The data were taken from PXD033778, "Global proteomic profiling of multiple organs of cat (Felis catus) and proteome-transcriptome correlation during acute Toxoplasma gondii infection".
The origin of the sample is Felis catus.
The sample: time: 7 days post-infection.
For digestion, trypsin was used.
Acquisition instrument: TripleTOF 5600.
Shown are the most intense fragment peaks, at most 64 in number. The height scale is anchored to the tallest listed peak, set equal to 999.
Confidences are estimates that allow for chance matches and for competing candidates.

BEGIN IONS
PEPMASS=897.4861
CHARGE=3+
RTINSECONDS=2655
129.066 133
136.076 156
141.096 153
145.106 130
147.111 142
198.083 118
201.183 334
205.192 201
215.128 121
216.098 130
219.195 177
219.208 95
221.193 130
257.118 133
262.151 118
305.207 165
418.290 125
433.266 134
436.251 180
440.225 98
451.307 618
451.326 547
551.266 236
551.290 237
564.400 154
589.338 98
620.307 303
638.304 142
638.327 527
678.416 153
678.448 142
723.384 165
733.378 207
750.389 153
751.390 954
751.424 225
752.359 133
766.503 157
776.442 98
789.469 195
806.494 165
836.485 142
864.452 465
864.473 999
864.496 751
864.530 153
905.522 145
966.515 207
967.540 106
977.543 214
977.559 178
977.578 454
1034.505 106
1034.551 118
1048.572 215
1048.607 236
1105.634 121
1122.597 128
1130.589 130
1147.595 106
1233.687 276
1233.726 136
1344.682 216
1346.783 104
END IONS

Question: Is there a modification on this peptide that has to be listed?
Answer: Yes; an iTRAQ 8-plex tag on the N-terminus, carbamidomethylation on C14 and an iTRAQ 8-plex tag on K18.

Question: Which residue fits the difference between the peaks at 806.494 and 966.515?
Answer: Subtraction gives 160.021, which matches the residue mass of cysteine (C) with carbamidomethylation (160.031).

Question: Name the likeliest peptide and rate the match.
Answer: [iTRAQ8plex]-MDSLLIAGQINTYC[Carbamidomethyl]QNIK[iTRAQ8plex]
Reliability: 99%

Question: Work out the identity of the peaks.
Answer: 129.066: int. AG, 136.076: Y immonium, 216.098: int. NT, 436.251: b1, 451.326: y1, 551.290: b2, 564.400: y2, 620.307: b3-H2O, 638.304: b3, 678.448: y3, 733.378: b4-H2O, 751.390: b4, 789.469: y4-NH3, 806.494: y4, 836.485: a5, 864.473: b5, 966.515: y5, 977.559: b6, 1048.607: b7, 1105.634: b8, 1233.687: b9, 1344.682: y8, 1346.783: b10

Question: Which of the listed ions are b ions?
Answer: b1, b2, b3, b4, b5, b6, b7, b8, b9 and b10.

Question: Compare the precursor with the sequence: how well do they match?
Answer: The m/z calculates to 897.4870, so the error is -1.0 ppm.

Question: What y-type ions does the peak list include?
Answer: y1, y2, y3, y4, y5 and y8.